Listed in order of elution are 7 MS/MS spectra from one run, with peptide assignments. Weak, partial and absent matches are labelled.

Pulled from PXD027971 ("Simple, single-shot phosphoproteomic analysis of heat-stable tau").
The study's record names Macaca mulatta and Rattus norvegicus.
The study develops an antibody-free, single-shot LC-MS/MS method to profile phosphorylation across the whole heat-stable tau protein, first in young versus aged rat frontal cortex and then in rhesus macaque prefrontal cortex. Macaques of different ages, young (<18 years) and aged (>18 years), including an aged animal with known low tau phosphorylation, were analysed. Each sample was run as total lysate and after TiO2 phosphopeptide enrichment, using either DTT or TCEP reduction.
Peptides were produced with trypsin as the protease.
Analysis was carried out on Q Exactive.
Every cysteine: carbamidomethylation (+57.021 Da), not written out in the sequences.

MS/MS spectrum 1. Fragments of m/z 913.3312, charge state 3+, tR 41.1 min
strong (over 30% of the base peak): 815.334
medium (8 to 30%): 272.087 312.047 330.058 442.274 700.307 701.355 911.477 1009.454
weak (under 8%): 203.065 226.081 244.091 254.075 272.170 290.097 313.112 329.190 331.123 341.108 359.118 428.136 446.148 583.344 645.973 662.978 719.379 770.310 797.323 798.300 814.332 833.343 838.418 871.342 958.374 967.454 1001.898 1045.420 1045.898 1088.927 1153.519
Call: DSSSSSSSSSSDS[Phospho]DSDGEEHGSDIGPR, toss-up or DSSSSSSSSSSDSDS[Phospho]DGEEHGSDIGPR, toss-up or DSSSSSSSSSS[Phospho]DSDSDGEEHGSDIGPR, long shot
Ion assignments (top candidate):
y(4) 442.274
b(3)-H2O 272.087
y(7) 701.355
b(4)-H2O 359.118
y(8) 838.418
y(11) 1153.519
y(2) 272.170
y(3) 329.190
y(20)-H3PO4++ 1001.898
b(2) 203.065
y(15)-H3PO4++ 770.310
y(9) 967.454
y(22)-H3PO4++ 1088.927
y(19)-H3PO4++ 958.374
y(17)-H3PO4++ 871.342
b(5)-H2O 446.148
b(3) 290.097

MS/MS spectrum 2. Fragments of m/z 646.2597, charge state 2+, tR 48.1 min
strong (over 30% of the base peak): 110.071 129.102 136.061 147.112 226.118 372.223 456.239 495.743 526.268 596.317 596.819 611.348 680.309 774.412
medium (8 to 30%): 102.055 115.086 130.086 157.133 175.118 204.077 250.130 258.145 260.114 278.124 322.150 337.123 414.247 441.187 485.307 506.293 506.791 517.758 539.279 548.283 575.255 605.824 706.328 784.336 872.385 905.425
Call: TT[Phospho]HYGS[Phospho]LPQK, likely or T[Phospho]THYGS[Phospho]LPQK, long shot
Ion assignments (top candidate):
y(3) 372.223
y(7)-H3PO4 774.412
y(1)-H2O 129.102
y(6)-H3PO4 611.348
y(1) 147.112
immonium H 110.071
y(8)-H3PO4++ 456.239
y(1)-NH3 130.086
b(3)-H3PO4 322.150
y(4) 485.307
y(2)-NH3 258.145
y(7) 872.385

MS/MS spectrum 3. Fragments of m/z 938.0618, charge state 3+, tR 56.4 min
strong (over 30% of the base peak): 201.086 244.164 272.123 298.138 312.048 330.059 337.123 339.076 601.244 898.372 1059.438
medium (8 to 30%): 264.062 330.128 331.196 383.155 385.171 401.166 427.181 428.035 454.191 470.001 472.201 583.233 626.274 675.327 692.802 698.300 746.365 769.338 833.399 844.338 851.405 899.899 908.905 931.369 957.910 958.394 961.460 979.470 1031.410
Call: EAAEAEPAEPGSPSAETEGASASS[Phospho]TSSPK, long shot or EAAEAEPAEPGSPSAETEGASASSTS[Phospho]SPK, long shot or EAAEAEPAEPGSPSAETEGASASST[Phospho]SSPK, long shot or EAAEAEPAEPGSPSAETEGASAS[Phospho]STSSPK, long shot
Ion assignments (top candidate):
b(2) 201.086
b(9) 898.372
b(6) 601.244
y(2) 244.164
AEP internal 298.138
b(3) 272.123
y(11) 1059.438
y(9) 931.369
b(4) 401.166
b(5) 472.201
b(8) 769.338
y(11)-H3PO4 961.460
b(4)-H2O 383.155
EAEP internal 427.181
b(7) 698.300
y(20)-H3PO4++ 908.905
y(20)++ 957.910
y(3) 331.196
b(5)-H2O 454.191
y(8) 844.338
y(7)-H3PO4 675.327
y(9)-H3PO4 833.399
b(6)-H2O 583.233
y(8)-H3PO4 746.365
EAE internal 330.128
PSAE internal 385.171

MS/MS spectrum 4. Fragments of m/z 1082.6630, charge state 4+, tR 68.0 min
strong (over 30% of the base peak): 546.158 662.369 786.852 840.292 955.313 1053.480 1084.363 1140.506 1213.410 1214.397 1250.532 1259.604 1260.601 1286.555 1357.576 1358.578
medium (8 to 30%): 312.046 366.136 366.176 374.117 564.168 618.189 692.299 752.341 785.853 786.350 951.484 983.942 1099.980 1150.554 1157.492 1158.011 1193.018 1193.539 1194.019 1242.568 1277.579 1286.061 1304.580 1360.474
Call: DLHDDDEDEEM[Oxidation]S[Phospho]ETADADSM[Oxidation]NIEESNQGSTAGDHLQHK, likely or DLHDDDEDEEM[Oxidation]SET[Phospho]ADADSM[Oxidation]NIEESNQGSTAGDHLQHK, long shot
Ion assignments (top candidate):
b(10) 1213.410
y(12)-H2O 1260.601
b(9) 1084.363
b(8) 955.313
y(24)++ isotope 1286.555
y(5) 662.369
y(23)++ 1250.532
b(7) 840.292
b(3) 366.176
y(21)++ 1157.492
y(11) 1150.554
EDE internal 374.117
y(20)++ 1099.980
y(24)++ 1286.061
y(22)++ 1193.018

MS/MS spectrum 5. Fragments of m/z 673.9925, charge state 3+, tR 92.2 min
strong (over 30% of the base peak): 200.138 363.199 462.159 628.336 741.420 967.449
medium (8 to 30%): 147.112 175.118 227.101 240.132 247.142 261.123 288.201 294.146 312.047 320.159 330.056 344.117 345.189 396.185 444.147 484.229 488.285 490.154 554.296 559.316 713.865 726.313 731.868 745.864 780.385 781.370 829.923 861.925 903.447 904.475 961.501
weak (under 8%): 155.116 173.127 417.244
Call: AKYPS[Phospho]LGQKPGGSDFLM[Oxidation]K, very likely
Modified residues: phosphorylation on S5 and oxidation on M17
Matched intensity: 33%
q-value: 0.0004
Ion assignments:
y(9) 967.449
b(2) 200.138
b(3) 363.199
y(9)-CH4SO 903.447
b(3)-H2O 345.189
y(15)-H3PO4++ 780.385
y(1) 147.112
y(16)-H3PO4++ 861.925
y(2) 294.146
y(4) 554.296
y(9)++ 484.229
y(14)-H3PO4++ 731.868

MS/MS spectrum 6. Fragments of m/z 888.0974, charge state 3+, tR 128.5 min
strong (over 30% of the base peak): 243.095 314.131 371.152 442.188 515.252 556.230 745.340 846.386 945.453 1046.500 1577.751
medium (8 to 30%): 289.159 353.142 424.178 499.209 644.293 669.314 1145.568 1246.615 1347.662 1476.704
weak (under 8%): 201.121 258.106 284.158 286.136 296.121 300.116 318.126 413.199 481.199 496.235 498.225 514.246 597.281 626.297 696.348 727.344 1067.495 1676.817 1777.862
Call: [Acetyl]-AEAGAGGLSETVTETTVTVTTEPENR, near certain
Modified residues: acetylation on the N-terminus
Matched intensity: 96%
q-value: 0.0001
Ion assignments:
b(4) 371.152
y(4) 515.252
y(9) 1046.500
y(7) 846.386
b(3) 314.131
b(2) 243.095
b(7) 556.230
b(5) 442.188
y(6) 745.340
y(8) 945.453
y(14) 1577.751
y(10) 1145.568
b(6) 499.209
y(5) 644.293
y(12) 1347.662
y(11) 1246.615
y(2) 289.159
y(13) 1476.704
b(4)-H2O 353.142
b(5)-H2O 424.178
b(8) 669.314
y(4)-NH3 498.225
y(15) 1676.817
b(3)-H2O 296.121
EAG internal 258.106
LS internal 201.121
y(16) 1777.862
a(3) 286.136
SET-H2O internal 300.116
b(6)-H2O 481.199
b(12)-H2O 1067.495
SET internal 318.126

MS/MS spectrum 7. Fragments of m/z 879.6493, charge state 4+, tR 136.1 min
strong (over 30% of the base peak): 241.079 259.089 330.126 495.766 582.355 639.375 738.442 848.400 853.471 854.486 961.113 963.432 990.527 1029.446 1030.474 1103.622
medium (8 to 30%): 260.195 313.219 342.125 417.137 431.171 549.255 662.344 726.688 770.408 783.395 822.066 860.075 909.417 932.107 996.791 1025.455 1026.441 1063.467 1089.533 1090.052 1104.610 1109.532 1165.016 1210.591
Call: AEETGM[Oxidation]SSEDDGLPRS[Phospho]PPEMSLLHDVGPGPAIK, toss-up or AEETGMSSEDDGLPRS[Phospho]PPEM[Oxidation]SLLHDVGPGPAIK, long shot or AEETGM[Oxidation]SSEDDGLPRSPPEMS[Phospho]LLHDVGPGPAIK, long shot
Ion assignments (top candidate):
y(10) 990.527
y(7) 639.375
y(9) 853.471
y(10)++ 495.766
y(8) 738.442
EE-H2O internal 241.079
b(3) 330.126
y(6) 582.355
y(27)+++ 961.113
y(11) 1103.622
EE internal 259.089
y(26)+++ 932.107
y(2) 260.195
b(4) 431.171
y(22)+++ 783.395
y(20)++ 1089.533
y(20)+++ 726.688
y(24)+++ 860.075
y(3)-H2O 313.219